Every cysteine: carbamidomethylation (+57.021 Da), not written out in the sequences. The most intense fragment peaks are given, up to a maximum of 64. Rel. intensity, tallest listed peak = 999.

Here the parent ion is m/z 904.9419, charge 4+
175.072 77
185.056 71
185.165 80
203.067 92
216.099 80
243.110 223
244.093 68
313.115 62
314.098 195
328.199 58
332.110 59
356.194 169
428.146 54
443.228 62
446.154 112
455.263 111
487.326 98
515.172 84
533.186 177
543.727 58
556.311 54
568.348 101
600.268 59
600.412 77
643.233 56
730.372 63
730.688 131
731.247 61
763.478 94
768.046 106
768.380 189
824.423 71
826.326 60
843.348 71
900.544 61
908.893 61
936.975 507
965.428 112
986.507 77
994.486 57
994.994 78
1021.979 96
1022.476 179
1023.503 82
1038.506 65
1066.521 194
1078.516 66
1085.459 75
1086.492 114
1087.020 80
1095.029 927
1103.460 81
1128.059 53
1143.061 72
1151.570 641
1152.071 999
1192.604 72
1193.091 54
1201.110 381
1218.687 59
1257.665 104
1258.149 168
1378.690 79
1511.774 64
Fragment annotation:
y4+ 487.326
y5+ +I 600.412
y6+ +Y 763.478
y7+ +H 900.544
y13++ 824.423
y15++ +PQ 936.975
y16++ +D 994.486
y18++ +GS 1066.521
y19++ +G 1095.029
y20++ +L 1151.570
y20+++ 768.046
y21++ +V 1201.110
y22++ +I 1257.665
y25++ +GGQ 1378.690
b2+ +DS 203.067
b3+ +E 332.110
b4+ +N 446.154
b5+ +S 533.186
b11+ 1103.460
y20-NH3++ 1143.061
y21-NH3++ 1192.604
b2-H2O+ 185.056
b3-H2O+ 314.098
b4-H2O+ 428.146
b5-H2O+ 515.172
b6-H2O+ 643.233
b7-NH3+ 731.247
b8-H2O+ 843.348
b11-H2O+ 1085.459
a2+ 175.072
internal SQ 216.099
internal GGQ 243.110
internal EN 244.093
internal LGGQ 356.194
y20+++ 13C 768.380
y16++ 13C 994.994
y20++ 13C 1152.071
Peptide matches:
* DSENSQSLGGQIVLGGSDPQHYEGNFHYINLIK, probability 99%
Precursor error: +4.3 ppm; Protein match: Renin (REN, P00797); Position in protein: 231-263; Neutral mass: 3615.738 Da

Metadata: Source organism: Homo sapiens. Proteins were cut into peptides with trypsin. The spectra were recorded with HCD fragmentation.